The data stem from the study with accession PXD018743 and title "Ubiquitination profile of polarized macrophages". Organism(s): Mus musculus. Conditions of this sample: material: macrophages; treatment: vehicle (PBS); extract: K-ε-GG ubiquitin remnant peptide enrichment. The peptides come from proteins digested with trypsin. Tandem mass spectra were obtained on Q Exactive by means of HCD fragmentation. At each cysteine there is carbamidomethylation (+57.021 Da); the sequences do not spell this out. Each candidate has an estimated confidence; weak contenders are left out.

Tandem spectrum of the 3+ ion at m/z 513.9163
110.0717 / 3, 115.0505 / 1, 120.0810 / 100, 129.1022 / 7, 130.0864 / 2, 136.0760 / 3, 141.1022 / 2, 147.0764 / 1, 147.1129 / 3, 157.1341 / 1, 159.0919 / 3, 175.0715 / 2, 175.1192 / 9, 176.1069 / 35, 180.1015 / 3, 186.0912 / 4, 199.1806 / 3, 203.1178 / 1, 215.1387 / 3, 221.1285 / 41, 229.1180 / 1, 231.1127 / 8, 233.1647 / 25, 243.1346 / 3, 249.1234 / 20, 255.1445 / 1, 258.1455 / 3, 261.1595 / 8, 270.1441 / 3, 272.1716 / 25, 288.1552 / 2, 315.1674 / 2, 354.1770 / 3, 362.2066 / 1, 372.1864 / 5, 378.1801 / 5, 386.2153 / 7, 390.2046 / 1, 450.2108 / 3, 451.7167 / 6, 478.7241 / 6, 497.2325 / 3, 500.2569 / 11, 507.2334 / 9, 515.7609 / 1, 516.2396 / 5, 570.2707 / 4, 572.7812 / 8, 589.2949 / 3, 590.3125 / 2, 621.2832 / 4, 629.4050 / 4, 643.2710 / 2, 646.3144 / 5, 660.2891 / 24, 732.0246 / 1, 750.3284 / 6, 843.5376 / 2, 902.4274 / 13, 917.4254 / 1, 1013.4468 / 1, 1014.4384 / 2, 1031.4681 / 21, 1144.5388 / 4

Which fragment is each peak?
  120.0810 imm(F)
  175.1192 y1
  215.1387 IE-CO internal
  221.1285 a2
  231.1127 b2-H2O
  233.1647 FI-CO internal
  243.1346 IE internal
  249.1234 b2
  255.1445 y2-NH3
  261.1595 FI internal
  272.1716 y2
  354.1770 EK[GG]-H2O internal
  362.2066 TFI internal
  372.1864 EK[GG] internal
  378.1801 b3-H2O
  386.2153 y3
  390.2046 FIE internal
  451.7167 y6 2+
  500.2569 y4
  507.2334 y7-H2O 2+
  516.2396 y7 2+
  572.7812 y8 2+
  646.3144 y9 2+
  660.2891 y5
  902.4274 y6
  1014.4384 y7-NH3
  1031.4681 y7

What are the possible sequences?
FTFIEK[GG]CNNPR [99%]

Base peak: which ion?
The m/z 120.0810 peak is imm(F), meaning the immonium ion of phenylalanine.

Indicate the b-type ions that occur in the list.
b2.

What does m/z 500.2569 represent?
m/z 500.2569 = y4; the last 4 residues (NNPR), charge 1+.

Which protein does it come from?
T-complex protein 1 subunit zeta (Cct6a, P80317), residues 360 to 370.